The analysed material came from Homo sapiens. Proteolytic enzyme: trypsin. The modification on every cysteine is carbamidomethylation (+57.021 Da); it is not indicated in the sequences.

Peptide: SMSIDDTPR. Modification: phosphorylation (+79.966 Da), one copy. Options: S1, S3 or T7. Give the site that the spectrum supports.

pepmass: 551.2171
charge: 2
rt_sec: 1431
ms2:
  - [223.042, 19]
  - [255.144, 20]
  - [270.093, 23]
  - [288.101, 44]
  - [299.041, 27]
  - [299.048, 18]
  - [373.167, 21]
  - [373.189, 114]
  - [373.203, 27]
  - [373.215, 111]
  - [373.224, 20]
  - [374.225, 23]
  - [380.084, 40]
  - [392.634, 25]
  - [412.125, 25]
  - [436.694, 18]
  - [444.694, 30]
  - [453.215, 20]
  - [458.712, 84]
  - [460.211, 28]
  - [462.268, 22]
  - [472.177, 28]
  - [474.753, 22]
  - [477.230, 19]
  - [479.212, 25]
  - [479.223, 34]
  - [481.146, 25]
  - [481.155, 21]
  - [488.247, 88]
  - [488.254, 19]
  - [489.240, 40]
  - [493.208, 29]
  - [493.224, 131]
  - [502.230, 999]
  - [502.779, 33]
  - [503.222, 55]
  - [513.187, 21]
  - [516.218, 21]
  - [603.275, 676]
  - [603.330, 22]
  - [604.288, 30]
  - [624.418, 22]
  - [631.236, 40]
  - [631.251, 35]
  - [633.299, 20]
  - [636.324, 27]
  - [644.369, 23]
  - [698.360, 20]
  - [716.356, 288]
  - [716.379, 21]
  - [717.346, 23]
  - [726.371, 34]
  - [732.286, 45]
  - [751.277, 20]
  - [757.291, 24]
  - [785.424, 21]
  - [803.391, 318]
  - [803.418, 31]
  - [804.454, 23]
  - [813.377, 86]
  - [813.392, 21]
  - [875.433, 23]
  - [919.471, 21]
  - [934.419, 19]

For b2 at 299.048, y7 at 803.391 and y8 at 934.419, S1 gives a match and placement on S3 gives none. When tested against y5 at 603.275, y6 at 716.356 and y7 at 803.391, the placement at S1 holds and the placement at T7 does not. The modification resides on S1; written in full, S[Phospho]MSIDDTPR.

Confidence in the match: 99%
Peak annotations: y2-NH3 255.144; b3-H3PO4 288.101; b2 299.048; y3 373.215; y8-H2O(2+) 458.712; b4-H2O 481.155; y4 488.247; p-H3PO4(2+) 502.230; b5-H3PO4 516.218; y5 603.275; b6-H3PO4 631.236; y6-H2O 698.360; y6 716.356; b7-H3PO4 732.286; y7 803.391; y8 934.419